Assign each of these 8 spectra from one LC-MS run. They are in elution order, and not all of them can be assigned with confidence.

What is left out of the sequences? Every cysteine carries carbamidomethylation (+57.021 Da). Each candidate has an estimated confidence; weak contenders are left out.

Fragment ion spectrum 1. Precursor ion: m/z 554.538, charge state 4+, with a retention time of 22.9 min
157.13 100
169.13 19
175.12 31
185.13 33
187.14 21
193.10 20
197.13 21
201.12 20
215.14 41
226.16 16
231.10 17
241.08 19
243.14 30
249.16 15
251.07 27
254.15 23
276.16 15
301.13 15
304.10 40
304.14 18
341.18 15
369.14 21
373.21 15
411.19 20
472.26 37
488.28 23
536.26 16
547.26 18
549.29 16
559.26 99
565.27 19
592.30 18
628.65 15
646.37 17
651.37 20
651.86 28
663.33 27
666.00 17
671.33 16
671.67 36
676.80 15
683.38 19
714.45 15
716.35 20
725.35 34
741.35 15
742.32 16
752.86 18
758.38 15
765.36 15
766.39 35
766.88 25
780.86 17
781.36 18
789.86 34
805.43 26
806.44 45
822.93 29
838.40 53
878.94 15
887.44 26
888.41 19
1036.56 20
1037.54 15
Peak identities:
  646.37 y5
  1036.56 y8 +YQV
  651.37 y10^2 +HK
  766.39 y12^2 +N(deam)D
  822.93 y13^2 +L
  185.13 b2 +AL
  781.36 b7-H2O
  157.13 a2
  651.86 y10^2 isotope
ID: ALEEQLN(deam)DHKYQVEELKK - 0.30 or ALEEQLNDHKYQ(deam)VEELKK - 0.10 or something else - 0.60
The peaks do not settle the modification site.

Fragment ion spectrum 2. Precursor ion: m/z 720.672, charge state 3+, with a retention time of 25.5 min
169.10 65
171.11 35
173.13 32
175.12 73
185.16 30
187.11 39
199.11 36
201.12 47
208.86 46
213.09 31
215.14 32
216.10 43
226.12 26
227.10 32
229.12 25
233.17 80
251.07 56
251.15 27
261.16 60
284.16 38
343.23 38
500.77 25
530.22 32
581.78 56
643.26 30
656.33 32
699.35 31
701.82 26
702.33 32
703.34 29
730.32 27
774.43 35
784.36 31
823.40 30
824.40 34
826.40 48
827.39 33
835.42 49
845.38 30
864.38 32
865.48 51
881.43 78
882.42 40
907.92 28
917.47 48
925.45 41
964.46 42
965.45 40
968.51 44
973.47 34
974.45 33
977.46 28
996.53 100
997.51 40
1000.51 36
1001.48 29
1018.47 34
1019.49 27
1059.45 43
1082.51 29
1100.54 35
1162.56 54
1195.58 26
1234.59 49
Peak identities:
  343.23 y3 +PVK
  1059.45 y9
  530.22 y9^2
  907.92 y16^2
  656.33 b13^2
ID: GTSVNSLRDGLPNCDDDPVK selected as M+1 - 0.55 or something else - 0.45

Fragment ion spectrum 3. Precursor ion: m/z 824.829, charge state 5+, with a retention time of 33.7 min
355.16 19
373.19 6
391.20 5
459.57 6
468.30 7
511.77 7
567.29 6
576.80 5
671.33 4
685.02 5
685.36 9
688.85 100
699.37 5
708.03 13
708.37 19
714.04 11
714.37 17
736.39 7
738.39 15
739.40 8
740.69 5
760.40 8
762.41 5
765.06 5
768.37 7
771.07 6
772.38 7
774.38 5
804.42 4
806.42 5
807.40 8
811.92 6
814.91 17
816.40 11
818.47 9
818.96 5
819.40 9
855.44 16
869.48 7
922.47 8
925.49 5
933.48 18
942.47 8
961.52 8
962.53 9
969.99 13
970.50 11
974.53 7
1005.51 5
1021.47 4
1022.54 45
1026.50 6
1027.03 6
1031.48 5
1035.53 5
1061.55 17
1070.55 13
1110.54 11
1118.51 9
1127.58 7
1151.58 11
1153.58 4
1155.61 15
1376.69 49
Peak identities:
  925.49 y8
  1022.54 y9 +P
  511.77 y9^2
  1151.58 y10 +E
  1376.69 y12 +PQ
  688.85 y12^2
  459.57 y12^3
  738.39 y13^2 +V
  811.92 y14^2 +F
  855.44 y15^2 +S
  933.48 y17^2 +GV
  942.47 b8
  576.80 b10^2 +PL
  1027.03 b18^2
  685.02 b18^3
  1070.55 b19^2 +S
  714.04 b19^3
  1155.61 b21^2 +LG
  1005.51 y9-NH3
  567.29 y10-H2O^2
  1061.55 b19-H2O^2
  355.16 int. PQE
  391.20 int. GVSF
  714.37 b19^3 isotope
ID: RPNSTKEEPLKLEITSDNSLGVSFVPQEPGEHQISVR selected as M+2 - 0.75 or RPN(deam)STKEEPLKLEITSDNSLGVSFVPQEPGEHQISVR selected as M+1 - 0.15
Deamidation and a 13C precursor both add about 1 Da.

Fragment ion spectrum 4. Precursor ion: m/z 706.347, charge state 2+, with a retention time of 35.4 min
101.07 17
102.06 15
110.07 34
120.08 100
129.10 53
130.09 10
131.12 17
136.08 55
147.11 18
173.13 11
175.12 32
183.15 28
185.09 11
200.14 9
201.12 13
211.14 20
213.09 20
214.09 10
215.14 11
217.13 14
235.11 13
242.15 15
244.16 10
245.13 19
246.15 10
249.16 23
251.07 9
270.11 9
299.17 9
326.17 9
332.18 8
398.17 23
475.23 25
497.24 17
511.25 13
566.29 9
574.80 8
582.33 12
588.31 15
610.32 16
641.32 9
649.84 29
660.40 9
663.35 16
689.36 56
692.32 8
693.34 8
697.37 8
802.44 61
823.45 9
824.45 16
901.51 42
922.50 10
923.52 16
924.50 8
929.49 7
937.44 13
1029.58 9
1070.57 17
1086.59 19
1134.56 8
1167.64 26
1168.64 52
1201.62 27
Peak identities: none made
ID: no confident match

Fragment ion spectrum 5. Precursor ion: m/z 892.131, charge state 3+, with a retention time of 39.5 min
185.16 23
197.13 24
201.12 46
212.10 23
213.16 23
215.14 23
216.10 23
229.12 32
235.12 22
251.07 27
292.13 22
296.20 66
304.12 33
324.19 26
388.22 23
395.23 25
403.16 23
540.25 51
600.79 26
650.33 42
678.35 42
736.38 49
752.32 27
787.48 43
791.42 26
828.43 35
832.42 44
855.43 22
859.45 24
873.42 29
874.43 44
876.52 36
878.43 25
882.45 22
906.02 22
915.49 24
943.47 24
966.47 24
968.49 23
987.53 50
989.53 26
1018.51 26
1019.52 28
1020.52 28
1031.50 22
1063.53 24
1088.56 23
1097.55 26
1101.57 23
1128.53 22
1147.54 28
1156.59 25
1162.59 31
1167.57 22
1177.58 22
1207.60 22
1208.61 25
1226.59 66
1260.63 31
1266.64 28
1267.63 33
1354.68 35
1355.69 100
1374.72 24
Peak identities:
  388.22 y4
  832.42 y8
  1018.51 y9 +W
  1147.54 y10 +E
  1260.63 y11 +I
  540.25 b5
  736.38 b7 +PV
  600.79 b11^2
  650.33 b12^2 +V
  1355.69 y12-H2O
  678.35 y12-H2O^2
  1226.59 b22-NH3^2
  1019.52 y9 isotope
ID: NRGPDPVPHTEVIIEWPFEAPSGK selected as M+2 - 0.90
Formula: C122H182N32O36 | Calculated monoisotopic mass: 2671.3395 Da | Bonds covered: 9 of 23 | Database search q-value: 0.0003

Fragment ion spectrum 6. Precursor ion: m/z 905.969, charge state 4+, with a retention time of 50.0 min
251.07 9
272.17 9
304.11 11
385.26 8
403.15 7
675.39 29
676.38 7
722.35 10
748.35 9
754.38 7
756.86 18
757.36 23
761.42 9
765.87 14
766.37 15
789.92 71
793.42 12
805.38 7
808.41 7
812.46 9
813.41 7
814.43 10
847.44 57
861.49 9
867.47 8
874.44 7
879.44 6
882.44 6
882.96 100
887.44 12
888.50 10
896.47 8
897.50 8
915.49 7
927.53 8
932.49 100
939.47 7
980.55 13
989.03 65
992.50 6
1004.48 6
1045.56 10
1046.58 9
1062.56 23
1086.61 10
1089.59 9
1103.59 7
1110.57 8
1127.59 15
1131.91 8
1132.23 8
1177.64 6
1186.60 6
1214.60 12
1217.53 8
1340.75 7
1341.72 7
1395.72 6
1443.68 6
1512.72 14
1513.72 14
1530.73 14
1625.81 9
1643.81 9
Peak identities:
  272.17 y2 +PR
  675.39 y12^2
  761.42 y14^2 +GD
  789.92 y15^2 +G
  847.44 y16^2 +D
  882.96 y17^2 +A
  932.49 y18^2 +V
  989.03 y19^2 +I
  1045.56 y20^2 +I
  1131.91 y31^3
  867.47 b7
  980.55 b8 +I
  1127.59 b9 +M(ox)
  1214.60 b10 +S
  1443.68 b12 +ND
  722.35 b12^2
  1530.73 b13 +S
  765.87 b13^2
  1643.81 b14 +I
  1086.61 y10-NH3
  874.44 y17-NH3^2
  1110.57 b9-NH3
  1512.72 b13-H2O
  1513.72 b13-NH3
  756.86 b13-H2O^2
  757.36 b13-NH3^2
  1625.81 b14-H2O
  813.41 b14-H2O^2
  766.37 b13^2 isotope
ID: LLFNLEHIM(ox)SNDSIIVADGGDFVGSAAYILRPR selected as M+1 - 0.90
Formula: C162H255N43O49S | Calculated monoisotopic mass: 3618.8505 Da | Bonds covered: 15 of 32 | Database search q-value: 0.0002

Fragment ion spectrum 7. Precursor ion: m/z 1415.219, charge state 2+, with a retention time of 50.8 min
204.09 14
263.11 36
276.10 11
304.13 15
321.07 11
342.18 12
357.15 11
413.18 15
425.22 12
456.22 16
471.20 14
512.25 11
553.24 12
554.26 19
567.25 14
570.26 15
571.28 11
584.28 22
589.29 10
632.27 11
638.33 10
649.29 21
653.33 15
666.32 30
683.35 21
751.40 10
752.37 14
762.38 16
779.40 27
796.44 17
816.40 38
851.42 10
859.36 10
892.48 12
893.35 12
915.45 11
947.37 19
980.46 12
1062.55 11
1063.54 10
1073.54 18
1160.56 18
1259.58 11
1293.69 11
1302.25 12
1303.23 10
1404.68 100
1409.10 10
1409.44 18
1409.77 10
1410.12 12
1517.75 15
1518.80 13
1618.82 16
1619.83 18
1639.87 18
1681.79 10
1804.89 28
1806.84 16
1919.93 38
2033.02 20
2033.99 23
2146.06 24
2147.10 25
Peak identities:
  425.22 y3 +FMK
  554.26 y4 +E
  653.33 y5 +V
  816.40 y6 +Y
  915.45 y7 +V
  1073.54 y9 +GT
  1160.56 y10 +S
  1404.68 y12 +PF
  1517.75 y13 +L
  1618.82 y14 +T
  1804.89 y16 +GE
  1919.93 y17 +D
  2033.02 y18 +I
  2146.06 y19 +L
  342.18 b3 +INN
  456.22 b4 +N
  584.28 b5 +Q
  683.35 b6 +V
  796.44 b7 +L
  567.25 b5-NH3
  666.32 b6-NH3
  779.40 b7-NH3
  892.48 b8-NH3
  1063.54 b10-H2O
  357.15 int. NNQ
  471.20 int. NNNQ
  589.29 int. PFSGTV
  1619.83 y14 isotope
ID: INNNQVLIDGETLPFSGTVYVEFMK selected as M+1 - 0.99
Formula: C128H198N30O40S | Calculated monoisotopic mass: 2827.4102 Da | Bonds covered: 17 of 24 | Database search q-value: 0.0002

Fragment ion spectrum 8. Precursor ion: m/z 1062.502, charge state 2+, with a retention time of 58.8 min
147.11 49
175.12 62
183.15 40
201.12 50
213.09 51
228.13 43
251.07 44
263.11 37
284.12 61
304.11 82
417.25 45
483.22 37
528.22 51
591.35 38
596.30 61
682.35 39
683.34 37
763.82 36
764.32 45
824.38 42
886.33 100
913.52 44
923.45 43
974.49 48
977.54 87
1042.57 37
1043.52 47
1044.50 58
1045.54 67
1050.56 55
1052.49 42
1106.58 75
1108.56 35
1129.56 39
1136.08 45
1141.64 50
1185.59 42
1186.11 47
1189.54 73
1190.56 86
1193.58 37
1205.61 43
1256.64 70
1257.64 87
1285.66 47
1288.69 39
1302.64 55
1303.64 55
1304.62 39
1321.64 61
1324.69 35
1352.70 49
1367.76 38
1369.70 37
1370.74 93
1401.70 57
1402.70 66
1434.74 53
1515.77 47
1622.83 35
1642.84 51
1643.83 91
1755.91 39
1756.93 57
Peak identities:
  175.12 y1 +R
  974.49 y7
  1045.54 y8 +A
  682.35 y5-NH3
  1256.64 y10-CH4SO
  1302.64 y10-H2O
  1052.49 parent-NH3^2
  1257.64 y10-CH4SO isotope
  1303.64 y10-H2O isotope
ID: MSPDAWIQM(ox)AFQLTFYR selected as M+3 - 0.30 or MSPDAWIQ(deam)M(ox)AFQLTFYR selected as M+2 - 0.15 or something else - 0.55
Deamidation and a 13C precursor both add about 1 Da.

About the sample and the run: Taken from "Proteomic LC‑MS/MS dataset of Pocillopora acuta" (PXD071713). Sample species: Pocillopora acuta. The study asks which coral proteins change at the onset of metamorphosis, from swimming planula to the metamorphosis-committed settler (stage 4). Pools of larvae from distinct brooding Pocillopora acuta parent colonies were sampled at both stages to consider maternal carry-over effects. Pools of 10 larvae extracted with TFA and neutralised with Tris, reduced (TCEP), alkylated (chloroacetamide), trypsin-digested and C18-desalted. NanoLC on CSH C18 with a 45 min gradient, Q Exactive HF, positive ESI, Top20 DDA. Digestion: trypsin. The mass spectrometer used was Q Exactive HF, with HCD as the fragmentation method.